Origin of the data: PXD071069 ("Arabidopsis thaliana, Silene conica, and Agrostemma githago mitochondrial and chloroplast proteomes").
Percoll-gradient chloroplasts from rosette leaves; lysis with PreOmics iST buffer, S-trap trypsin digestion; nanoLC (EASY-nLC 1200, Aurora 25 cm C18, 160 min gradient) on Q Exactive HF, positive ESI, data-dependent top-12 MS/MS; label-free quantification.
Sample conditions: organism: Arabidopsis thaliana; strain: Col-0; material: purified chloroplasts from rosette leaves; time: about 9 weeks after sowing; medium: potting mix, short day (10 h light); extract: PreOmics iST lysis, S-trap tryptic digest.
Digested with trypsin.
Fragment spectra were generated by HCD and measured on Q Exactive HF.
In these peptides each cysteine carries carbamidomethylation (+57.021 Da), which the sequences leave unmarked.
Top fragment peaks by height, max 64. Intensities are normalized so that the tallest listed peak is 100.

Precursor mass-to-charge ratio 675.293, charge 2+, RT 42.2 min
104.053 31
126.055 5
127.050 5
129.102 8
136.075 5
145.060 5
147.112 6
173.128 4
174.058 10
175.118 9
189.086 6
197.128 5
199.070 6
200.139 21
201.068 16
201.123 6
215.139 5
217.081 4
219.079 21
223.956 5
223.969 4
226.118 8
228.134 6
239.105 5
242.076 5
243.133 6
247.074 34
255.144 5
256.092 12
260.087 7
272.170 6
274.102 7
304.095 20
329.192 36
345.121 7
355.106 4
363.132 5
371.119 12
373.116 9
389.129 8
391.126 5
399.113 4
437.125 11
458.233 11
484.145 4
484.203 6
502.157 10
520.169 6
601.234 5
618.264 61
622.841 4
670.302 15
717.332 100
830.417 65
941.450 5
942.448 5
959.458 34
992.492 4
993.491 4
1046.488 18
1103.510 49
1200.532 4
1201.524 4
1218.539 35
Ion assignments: 175.118 y1 +R; 272.170 y2 +P; 329.192 y3 +G; 458.233 y4 +E; 618.264 y5 +C; 717.332 y6 +V; 830.417 y7 +I; 959.458 y8 +E; 1046.488 y9 +S; 1103.510 y10 +G; 1218.539 y11 +D; 247.074 b2 +MD; 304.095 b3 +G; 391.126 b4 +S; 520.169 b5 +E; 255.144 y2-NH3; 601.234 y5-NH3; 941.450 y8-H2O; 1200.532 y11-H2O; 373.116 b4-H2O; 502.157 b5-H2O; 219.079 a2; 363.132 a4; 127.050 internal GS-H2O; 145.060 internal GS; 189.086 internal SE-CO; 199.070 internal SE-H2O; 215.139 internal EI-CO; 217.081 internal SE; 242.076 internal DGS-H2O; 243.133 internal EI; 256.092 internal GSE-H2O; 260.087 internal DGS; 274.102 internal GSE; 389.129 internal DGSE; 104.053 imm. M; 942.448 y8-H2O M+1
Proposed peptide: MDGSEIVCEGPR
Posterior probability: 0.99
Modified residues: only the fixed ones | Chemical formula: C53H88N16O21S2 | Theoretical neutral mass: 1348.5751 Da | Intensity explained: 77% | Bond coverage: 11 of 11